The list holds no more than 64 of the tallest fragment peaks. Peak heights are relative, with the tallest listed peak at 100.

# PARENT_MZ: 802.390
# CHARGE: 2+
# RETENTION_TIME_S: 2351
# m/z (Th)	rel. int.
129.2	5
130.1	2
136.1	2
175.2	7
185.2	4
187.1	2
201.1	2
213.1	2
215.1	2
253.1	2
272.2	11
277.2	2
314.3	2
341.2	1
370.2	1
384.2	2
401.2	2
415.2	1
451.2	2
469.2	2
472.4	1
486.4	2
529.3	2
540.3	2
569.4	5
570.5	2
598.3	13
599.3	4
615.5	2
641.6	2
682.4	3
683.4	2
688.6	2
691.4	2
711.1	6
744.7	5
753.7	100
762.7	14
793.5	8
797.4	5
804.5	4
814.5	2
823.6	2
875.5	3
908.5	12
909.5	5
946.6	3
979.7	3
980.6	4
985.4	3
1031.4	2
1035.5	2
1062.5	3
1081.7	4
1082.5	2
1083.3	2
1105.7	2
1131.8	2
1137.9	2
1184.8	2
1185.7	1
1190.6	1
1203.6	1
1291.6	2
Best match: LRMQS[+79.9663]PELPAPER
Confidence in the match: very strong
Modified residues: phosphorylation on S5
Chemical formula: C65H111N20O23PS
Calculated mass: 1602.7589 Da
Explained intensity: 50%
Cleavages seen: 5 of 12
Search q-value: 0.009
Source protein: Protein scribble homolog (Scrib, Q80U72)
Taxon: Mus musculus
Observed mass: 1602.765 Da
Residues whose order the peaks leave open: L1-Q4, P6-E7, P9-E12
Labelled peaks:
175.2 y1
569.4 y5
682.4 y6
908.5 y8
529.3 b4
1035.5 b8
598.3 b5-H3PO4
753.7 p-H3PO4++
570.5 y5 M+1
599.3 b5-H3PO4 M+1
909.5 y8 M+1

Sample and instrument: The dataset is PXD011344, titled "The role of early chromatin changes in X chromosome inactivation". Sampled organism(s): Mus musculus. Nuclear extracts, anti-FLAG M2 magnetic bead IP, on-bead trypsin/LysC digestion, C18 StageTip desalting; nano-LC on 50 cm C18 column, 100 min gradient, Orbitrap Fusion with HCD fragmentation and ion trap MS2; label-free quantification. Recorded for this sample: strain: TX1072 female embryonic stem cell line or derived clone; material: embryonic stem cell nuclear extract; extract: anti-FLAG immunoprecipitation, on-bead digest. The proteins underwent trypsin digestion. Tandem mass spectra were obtained on Orbitrap Fusion by means of HCD fragmentation. Fragments were measured at unit resolution, so match them within 0.5 m/z.